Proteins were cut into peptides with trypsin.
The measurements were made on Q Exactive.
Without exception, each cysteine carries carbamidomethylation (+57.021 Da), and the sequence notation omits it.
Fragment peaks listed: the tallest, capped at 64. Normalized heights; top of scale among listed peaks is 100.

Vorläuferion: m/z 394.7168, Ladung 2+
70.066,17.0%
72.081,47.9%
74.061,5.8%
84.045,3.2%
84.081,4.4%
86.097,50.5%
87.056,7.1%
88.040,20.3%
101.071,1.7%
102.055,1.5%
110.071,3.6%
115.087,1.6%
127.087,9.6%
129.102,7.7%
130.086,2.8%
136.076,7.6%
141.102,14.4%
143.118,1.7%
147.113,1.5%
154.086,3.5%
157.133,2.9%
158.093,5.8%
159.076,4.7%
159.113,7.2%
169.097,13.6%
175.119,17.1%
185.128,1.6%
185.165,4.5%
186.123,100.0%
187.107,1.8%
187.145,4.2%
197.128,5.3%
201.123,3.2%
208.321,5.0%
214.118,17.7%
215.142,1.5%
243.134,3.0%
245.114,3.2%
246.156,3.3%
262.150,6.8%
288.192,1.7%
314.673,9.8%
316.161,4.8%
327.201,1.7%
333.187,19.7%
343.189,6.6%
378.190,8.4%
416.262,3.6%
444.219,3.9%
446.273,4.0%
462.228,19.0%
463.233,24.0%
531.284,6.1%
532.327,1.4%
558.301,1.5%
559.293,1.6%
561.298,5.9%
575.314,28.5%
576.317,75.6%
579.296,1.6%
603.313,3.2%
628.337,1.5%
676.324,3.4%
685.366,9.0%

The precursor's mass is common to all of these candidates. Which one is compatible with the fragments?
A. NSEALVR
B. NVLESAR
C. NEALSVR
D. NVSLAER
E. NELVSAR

The answer is NVLESAR, option B. Series b and y, matched ions: 1 for A, 7 for B, 1 for C, 3 for D and 3 for E.

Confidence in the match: very strong, 98%
Annotated peaks:
y1 175.119
y2 246.156
y3 333.187
y4 462.228
y5 575.314
b2 214.118
b3 327.201
y1-NH3 158.093
y3-NH3 316.161
y4-H2O 444.219
a1 87.056
a2 186.123
int. SA 159.076
int. LE 243.134
immonium V 72.081
immonium E-H2O 84.045
immonium L/I 86.097
immonium E 102.055